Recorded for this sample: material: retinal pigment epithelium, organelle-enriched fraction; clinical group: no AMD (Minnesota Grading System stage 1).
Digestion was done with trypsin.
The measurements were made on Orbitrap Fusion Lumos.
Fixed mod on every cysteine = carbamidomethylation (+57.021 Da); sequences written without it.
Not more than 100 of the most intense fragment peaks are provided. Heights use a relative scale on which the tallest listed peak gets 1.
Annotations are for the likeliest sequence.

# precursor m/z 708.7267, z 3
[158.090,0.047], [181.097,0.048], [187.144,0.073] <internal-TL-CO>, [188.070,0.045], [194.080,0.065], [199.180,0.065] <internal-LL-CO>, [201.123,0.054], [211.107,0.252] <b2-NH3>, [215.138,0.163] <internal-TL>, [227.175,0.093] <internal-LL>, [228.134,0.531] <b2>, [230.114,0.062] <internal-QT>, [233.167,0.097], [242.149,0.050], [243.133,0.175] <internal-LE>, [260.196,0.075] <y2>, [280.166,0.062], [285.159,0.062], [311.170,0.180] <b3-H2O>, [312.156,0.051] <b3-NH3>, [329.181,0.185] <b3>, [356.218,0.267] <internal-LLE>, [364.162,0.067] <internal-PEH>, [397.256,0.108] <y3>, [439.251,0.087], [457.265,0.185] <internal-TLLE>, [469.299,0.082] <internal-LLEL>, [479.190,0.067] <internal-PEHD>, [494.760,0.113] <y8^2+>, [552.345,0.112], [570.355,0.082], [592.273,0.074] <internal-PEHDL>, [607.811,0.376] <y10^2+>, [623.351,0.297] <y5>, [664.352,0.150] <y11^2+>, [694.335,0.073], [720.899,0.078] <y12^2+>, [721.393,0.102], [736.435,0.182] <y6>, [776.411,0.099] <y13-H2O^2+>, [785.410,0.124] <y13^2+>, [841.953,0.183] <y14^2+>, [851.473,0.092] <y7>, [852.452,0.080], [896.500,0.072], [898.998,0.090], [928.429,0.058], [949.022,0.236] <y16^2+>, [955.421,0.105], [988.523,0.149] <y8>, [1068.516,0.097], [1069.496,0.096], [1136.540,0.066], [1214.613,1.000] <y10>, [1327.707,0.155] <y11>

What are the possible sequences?
VQTLLELLPEHDLPEHLK - 0.99

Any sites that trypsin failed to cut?
No site was missed.

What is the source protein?
Lactosylceramide alpha-2,3-sialyltransferase (ST3GAL5, Q9UNP4), residues 171 to 188.